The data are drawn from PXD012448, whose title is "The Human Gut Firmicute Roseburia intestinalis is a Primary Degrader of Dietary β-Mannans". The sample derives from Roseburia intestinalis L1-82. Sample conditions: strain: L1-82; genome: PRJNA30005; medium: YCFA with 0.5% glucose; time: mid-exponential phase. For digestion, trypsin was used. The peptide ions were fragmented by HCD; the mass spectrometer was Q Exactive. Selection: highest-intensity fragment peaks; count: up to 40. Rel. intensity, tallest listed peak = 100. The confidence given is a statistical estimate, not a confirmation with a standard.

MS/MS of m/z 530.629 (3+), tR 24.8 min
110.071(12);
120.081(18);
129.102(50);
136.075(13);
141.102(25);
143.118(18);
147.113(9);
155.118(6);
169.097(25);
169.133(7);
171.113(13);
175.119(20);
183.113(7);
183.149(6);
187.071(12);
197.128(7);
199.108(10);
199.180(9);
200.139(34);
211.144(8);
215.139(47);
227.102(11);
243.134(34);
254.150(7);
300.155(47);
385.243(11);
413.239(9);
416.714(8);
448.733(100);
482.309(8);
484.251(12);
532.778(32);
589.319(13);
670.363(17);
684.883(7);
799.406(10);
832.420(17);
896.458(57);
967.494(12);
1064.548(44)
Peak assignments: y1 +R 175.12, y6 670.36, y7 +E 799.41, y8 +P 896.46, y8 2+ 448.73, y9 +A 967.49, y9 2+ 484.25, y10 +P 1064.55, y10 2+ 532.78, y11 2+ +L 589.32, b2 +IE 243.13, b3 +G 300.16, b4 +I 413.24, a2 215.14, a4 385.24, internal-PA-CO 141.10, internal-GI-CO 143.12, internal-PA 169.10, internal-GI 171.11, internal-LP-CO 183.15, internal-EG 187.07, internal-PE-CO 199.11, internal-LP 211.14, internal-PE 227.10, Imm-H 110.07
Best hit: IEGILPAPESSHAIR
Confidence: high
Chemical formula: C70H116N20O22; Matched intensity: 75%; Neutral mass: 1588.865 Da; Order not fixed by the main ion series: I1-E2, S10-I14